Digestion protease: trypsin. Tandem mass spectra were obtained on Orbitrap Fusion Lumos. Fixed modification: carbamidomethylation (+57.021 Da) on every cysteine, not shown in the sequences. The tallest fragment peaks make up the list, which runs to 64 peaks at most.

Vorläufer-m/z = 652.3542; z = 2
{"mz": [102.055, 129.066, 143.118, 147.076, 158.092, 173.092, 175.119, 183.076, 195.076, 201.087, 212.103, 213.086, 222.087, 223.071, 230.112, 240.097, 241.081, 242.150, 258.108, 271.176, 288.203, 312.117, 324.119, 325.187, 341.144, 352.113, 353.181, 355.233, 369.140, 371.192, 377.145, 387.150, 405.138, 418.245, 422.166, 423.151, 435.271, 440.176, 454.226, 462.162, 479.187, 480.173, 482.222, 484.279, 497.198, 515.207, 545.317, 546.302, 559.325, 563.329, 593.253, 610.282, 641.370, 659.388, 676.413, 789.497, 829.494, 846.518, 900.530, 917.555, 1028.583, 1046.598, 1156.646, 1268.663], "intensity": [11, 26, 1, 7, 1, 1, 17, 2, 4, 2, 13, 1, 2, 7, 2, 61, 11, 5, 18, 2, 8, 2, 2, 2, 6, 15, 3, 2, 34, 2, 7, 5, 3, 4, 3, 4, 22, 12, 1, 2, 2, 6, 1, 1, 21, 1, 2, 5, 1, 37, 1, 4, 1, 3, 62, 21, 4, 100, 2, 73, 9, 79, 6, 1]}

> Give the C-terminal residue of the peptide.
Arginine, R.

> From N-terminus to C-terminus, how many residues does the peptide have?
Number of residues: 11.

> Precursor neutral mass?
1302.694 Da, where the mass equals 2 times (m/z − 1.00728).

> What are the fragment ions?
y1 +R = 175.119, y2 +L = 288.203, y3 +F = 435.271, y4 +Q = 563.329, y5 +L = 676.413, y6 +L = 789.497, y7 +G = 846.518, y8 +A = 917.555, y9 +E = 1046.598, b2 +EQ = 258.108, b3 +E = 387.150, b5 +AG = 515.207, y1-NH3 = 158.092, y2-NH3 = 271.176, y3-NH3 = 418.245, y4-H2O = 545.317, y4-NH3 = 546.302, y5-NH3 = 659.388, y7-NH3 = 829.494, y8-NH3 = 900.530, y9-H2O = 1028.583, y10-H2O = 1156.646, b2-H2O = 240.097, b2-NH3 = 241.081, b3-H2O = 369.140, b4-H2O = 440.176, b5-H2O = 497.198, b6-H2O = 610.282, a1 = 102.055, a2 = 230.112, internal AG = 129.066, internal EA-CO = 173.092, internal EA-H2O = 183.076, internal EA = 201.087, internal LQ = 242.150, internal LLQ = 355.233, internal EAGL = 371.192

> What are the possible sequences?
EQEAGLLQFLR
Est. probability: 99%
Other contenders: -

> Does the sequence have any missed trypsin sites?
No missed cleavages.

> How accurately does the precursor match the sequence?
The theoretical m/z is 652.3539, which gives an error of +0.5 ppm.

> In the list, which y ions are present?
y1, y2, y3, y4, y5, y6, y7, y8 and y9.